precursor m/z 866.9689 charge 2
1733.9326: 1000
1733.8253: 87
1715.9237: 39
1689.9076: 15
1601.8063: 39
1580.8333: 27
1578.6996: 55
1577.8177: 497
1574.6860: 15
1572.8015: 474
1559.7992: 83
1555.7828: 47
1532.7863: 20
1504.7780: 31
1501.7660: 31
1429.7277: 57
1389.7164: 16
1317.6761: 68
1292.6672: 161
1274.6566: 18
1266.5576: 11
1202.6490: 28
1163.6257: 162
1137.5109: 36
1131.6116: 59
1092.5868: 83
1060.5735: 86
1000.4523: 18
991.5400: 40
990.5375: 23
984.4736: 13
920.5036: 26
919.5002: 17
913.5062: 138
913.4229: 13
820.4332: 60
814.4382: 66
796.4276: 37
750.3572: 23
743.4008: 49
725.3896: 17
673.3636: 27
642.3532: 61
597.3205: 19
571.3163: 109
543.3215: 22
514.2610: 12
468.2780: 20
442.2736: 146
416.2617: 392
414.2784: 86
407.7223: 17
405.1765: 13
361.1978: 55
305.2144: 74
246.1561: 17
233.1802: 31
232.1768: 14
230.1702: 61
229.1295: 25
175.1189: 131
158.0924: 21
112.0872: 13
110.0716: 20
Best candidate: (tmtpro)-HEATAVFAADAVAR, probability 0.99
Mods: a TMTpro tag on the N-terminus
Precursor error: +0.2 ppm
Matched intensity: 35%
Bonds covered: 12 of 13
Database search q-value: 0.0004
Protein match: 2-hydroxyacyl-CoA lyase 2 (ILVBL, A0A9F5IW01)
Protein positions: 94-107
Species: Python bivittatus
Neutral mass: 1731.923 Da
Order not fixed by the main ion series: A11-V12
What each peak is:
immonium H 110.0716
immonium R-NH3 112.0872
y1-NH3 158.0924
y1 175.1189
y2-NH3 229.1295
y2 246.1561
whole tag 305.2144
FAAD internal 405.1765
a1 414.2784
y4 416.2617
b1 442.2736
y5-NH3 514.2610
a2 543.3215
b2 571.3163
b3 642.3532
y7 673.3636
b4-H2O 725.3896
b4 743.4008
b5-H2O 796.4276
b5 814.4382
y8 820.4332
b6 913.5062
y9 919.5002
y10 990.5375
b7 1060.5735
b8 1131.6116
b9 1202.6490
b10 1317.6761

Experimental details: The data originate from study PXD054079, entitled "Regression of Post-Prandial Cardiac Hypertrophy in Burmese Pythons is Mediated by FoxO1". Organism: Python bivittatus. Conditions of this sample: material: heart ventricle tissue; mixed: pooled feeding timepoints (TMT multiplex). Digested with trypsin. Data were collected on Q Exactive HF-X. Note that fragments of known charge are reported as if singly charged.